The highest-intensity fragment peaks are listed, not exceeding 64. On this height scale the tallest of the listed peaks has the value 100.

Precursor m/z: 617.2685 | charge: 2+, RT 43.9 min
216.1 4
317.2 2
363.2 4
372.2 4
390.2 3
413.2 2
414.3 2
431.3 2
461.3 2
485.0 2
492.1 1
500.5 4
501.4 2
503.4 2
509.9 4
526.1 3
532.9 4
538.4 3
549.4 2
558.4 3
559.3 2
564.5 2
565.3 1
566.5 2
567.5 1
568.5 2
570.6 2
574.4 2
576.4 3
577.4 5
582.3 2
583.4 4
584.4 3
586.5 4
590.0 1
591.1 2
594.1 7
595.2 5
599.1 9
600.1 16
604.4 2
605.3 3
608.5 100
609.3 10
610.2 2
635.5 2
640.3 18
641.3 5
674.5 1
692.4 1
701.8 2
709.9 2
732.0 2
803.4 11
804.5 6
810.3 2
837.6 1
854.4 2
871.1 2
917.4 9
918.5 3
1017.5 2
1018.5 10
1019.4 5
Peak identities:
b2	216.1
b3	317.2
y3	363.2
b4-18	413.2
y9(2+)	509.9
y4	526.1
b5-18	576.4
b5-17	577.4
y5	583.4
b5	594.1
prec-18(2+)	608.5
y6	640.3
y6 isotope	641.3
y7	803.4
y7 isotope	804.5
b8-17	854.4
y8	917.4
y8 isotope	918.5
y9	1018.5
y9 isotope	1019.4
Interpretation: TNTNYGGYGMR, 99%
Chemical formula: C51H76N16O18S
Mass error: -1.6 ppm
Matched intensity: 62%
Bond coverage: 7 of 10

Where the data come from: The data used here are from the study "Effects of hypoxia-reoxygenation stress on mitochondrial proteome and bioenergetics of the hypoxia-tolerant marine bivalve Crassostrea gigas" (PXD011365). Material from Magallana gigas was analysed. The protease here was trypsin. The peptide ions were fragmented by CID. Fragment masses are of low resolution, good to about 0.5 m/z.